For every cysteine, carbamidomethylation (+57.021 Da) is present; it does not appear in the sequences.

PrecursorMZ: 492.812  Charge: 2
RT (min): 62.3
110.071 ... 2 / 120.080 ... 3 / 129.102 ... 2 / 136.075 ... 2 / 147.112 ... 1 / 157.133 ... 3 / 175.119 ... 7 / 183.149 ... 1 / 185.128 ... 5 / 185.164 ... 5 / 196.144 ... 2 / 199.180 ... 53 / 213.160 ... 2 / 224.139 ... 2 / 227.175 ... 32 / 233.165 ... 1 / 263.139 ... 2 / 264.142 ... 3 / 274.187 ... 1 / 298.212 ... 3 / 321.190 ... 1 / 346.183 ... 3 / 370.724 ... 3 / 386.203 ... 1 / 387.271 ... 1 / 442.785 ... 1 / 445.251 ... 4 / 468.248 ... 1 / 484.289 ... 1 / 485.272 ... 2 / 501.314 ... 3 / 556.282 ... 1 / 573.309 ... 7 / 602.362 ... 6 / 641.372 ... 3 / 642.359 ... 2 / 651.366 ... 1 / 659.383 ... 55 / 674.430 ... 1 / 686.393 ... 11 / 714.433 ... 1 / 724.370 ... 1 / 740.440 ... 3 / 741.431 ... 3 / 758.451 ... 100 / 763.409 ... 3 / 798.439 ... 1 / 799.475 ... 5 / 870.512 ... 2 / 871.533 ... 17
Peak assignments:
ion	m/z
y_1 +R	175.119
y_2 +V	274.187
y_3 +L	387.271
y_4 +N	501.314
y_5 +T	602.362
y_6 +G	659.383
y_7 +V	758.451
y_8 +L	871.533
b_2 +IL	227.175
y_4-NH3	484.289
y_6-H2O	641.372
y_6-NH3	642.359
y_6-H2O^2+	321.190
y_7-H2O	740.440
y_7-NH3	741.431
y_7-H2O^2+	370.724
a_2	199.180
LV-CO internal	185.164
LV internal	213.160
GTNL internal	386.203
Top hit: ILVGTNLVR
Posterior probability: 99%
Modifications: none; Formula: C44H81N13O12; Calculated mass: 983.6128 Da; Explained intensity: 79%; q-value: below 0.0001; From protein: Vacuolar protein sorting-associated protein 35 (VPS35, Q96QK1); Protein positions: 218-226; Organism: Homo sapiens; Residues the ladder does not order: none

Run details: The biological material was derived from Homo sapiens. Experimental condition: material: retinal pigment epithelium, organelle-enriched fraction; clinical group: early AMD (Minnesota Grading System stage 2). Digestion protease: trypsin. The instrument in this experiment was Orbitrap Fusion Lumos.